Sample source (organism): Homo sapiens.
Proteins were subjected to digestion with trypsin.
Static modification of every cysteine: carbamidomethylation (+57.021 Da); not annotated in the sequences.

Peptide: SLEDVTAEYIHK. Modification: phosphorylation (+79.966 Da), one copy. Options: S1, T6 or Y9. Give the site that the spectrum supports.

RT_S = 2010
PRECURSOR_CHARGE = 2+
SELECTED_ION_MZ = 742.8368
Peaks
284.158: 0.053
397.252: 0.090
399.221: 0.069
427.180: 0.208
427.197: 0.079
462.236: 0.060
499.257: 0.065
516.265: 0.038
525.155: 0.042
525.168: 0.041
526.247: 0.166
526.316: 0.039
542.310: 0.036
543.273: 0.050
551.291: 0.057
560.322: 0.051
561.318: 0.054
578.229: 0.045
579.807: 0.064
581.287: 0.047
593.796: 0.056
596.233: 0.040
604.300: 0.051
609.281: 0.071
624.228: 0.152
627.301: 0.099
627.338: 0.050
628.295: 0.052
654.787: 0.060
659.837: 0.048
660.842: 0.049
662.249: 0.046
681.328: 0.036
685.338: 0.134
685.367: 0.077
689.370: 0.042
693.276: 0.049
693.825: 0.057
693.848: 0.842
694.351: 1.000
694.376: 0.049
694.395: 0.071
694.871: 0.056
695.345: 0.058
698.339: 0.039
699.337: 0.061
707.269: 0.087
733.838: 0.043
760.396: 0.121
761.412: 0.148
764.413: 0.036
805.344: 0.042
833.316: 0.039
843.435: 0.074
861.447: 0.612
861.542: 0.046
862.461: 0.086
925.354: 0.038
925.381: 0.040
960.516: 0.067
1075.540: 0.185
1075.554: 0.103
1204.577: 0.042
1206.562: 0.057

Take b_5 at 624.228, y_7 at 861.447 and y_9 at 1075.540: this evidence fits S1 and not T6. The observation of b_5 at 624.228, y_7 at 861.447 and y_9 at 1075.540 is consistent with S1 and inconsistent with Y9. It sits on S1: S[Phospho]LEDVTAEYIHK.

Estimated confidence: 0.99
Fragment assignments: 397.252 y_3 | 427.180 b_4-H3PO4 | 525.155 b_4 | 526.247 b_5-H3PO4 | 542.310 y_4-H2O | 560.322 y_4 | 593.796 y_10-H2O^2+ | 596.233 a_5 | 624.228 b_5 | 627.301 b_6-H3PO4 | 689.370 y_5 | 693.848 precursor-H3PO4^2+ | 694.351 precursor-H3PO4^2+ isotope | 698.339 b_7-H3PO4 | 707.269 b_6-H2O | 733.838 precursor-H2O^2+ | 760.396 y_6 | 843.435 y_7-H2O | 861.447 y_7 | 925.354 b_8 | 960.516 y_8 | 1075.540 y_9 | 1204.577 y_10